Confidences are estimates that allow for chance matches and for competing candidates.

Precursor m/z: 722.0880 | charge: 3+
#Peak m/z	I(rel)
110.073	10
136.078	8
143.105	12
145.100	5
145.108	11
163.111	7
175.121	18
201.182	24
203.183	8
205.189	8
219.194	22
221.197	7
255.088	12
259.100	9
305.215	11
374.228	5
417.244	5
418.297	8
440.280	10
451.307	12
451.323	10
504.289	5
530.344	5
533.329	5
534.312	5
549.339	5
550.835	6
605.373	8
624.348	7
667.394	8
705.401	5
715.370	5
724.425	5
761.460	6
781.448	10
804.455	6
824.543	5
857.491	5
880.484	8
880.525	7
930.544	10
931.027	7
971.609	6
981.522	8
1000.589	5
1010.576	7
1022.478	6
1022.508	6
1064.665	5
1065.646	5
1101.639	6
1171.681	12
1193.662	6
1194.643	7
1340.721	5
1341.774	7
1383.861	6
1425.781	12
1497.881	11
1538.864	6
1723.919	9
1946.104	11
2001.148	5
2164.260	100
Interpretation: [iTRAQ8plex]-SK[iTRAQ8plex]FEALVNHLIER
Match probability: 99%
Mods: an iTRAQ 8-plex tag on the N-terminus and an iTRAQ 8-plex tag on K2; Molecular formula: C84[13C]14H162N26[15N]2O26; Calculated monoisotopic mass: 2163.2625 Da; Matched intensity: 34%; Cleavages seen: 9 of 12; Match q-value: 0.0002; Precursor neutral mass: 2163.242 Da; Order taken from the database: S1-K2, H9-L10, I11-E12
Ions assigned: 110.073 (immonium H), 175.121 (y1), 417.244 (y3), 550.835 (b4^2+), 667.394 (y5), 824.543 (b2), 880.484 (y7), 971.609 (b3), 1171.681 (b5), 1193.662 (y10), 1340.721 (y11), 1383.861 (b7), 1497.881 (b8), 2164.260 (precursor)

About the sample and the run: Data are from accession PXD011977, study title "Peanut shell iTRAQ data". Taxonomy: Arachis hypogaea. Conditions of this sample: run type: fraction series; material: shell; extract: high-pH reversed-phase peptide fraction; itraq channels: mixed treatment conditions. Proteins were subjected to digestion with trypsin. Run on TripleTOF 5600.